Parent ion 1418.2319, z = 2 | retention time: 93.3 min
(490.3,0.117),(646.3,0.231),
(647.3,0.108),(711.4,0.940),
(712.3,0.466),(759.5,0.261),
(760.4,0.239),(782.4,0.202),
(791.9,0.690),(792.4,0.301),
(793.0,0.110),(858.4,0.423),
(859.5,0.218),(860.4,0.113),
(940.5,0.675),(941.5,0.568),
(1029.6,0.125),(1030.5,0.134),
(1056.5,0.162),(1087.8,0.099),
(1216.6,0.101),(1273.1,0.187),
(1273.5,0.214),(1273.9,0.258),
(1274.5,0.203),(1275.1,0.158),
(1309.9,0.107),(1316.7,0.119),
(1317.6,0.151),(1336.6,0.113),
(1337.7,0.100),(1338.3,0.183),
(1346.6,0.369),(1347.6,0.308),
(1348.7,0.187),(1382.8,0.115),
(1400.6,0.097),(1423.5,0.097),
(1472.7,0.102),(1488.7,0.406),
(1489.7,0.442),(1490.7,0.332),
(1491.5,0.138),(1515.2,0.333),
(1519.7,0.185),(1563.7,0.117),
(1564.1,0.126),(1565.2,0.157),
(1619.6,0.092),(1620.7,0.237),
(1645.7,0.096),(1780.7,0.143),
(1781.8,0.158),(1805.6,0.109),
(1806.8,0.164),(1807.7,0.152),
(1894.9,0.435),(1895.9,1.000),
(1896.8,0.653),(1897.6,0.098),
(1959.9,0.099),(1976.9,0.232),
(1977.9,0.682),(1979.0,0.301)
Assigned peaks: 490.3 = b2; 646.3 = b4; 647.3 = b4+i; 711.4 = y3; 712.3 = y3+i; 759.5 = b5; 782.4 = y4; 858.4 = b6; 859.5 = b6+i; 940.5 = y6; 1029.6 = b8; 1316.7 = b10; 1488.7 = b12; 1489.7 = b12+i; 1519.7 = y11; 1620.7 = y12; 1806.8 = y13; 1807.7 = y13+i; 1895.9 = b15; 1896.8 = b15+i; 1959.9 = y15-H2O; 1977.9 = y15; 1979.0 = y15+i
Putative peptide: [TMTpro]-GQGVLVGNWTGDYQ[Deamidated]DGTAPYK[TMTpro] - 55% or [TMTpro]-GQGVLVGN[Deamidated]WTGDYQDGTAPYK[TMTpro] - 20%
Neutral mass: 2834.449 Da

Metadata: The specimen is from Macaca mulatta. Seminal fluid proteins digested on S-Trap micro with trypsin, labelled with TMTpro 18-plex in two plexes with pooled references; 2D reversed-phase fractionation (20 fractions), 140-min LC, Orbitrap Fusion SPS-MS3. Sample conditions: run type: fraction series; material: seminal fluid; mixed conditions: pre-THC, moderate THC, heavy THC and post-discontinuation samples plus pooled reference. The peptides come from proteins digested with trypsin. MS/MS acquired on Orbitrap Fusion. Fragment m/z values are accurate only to about 0.5.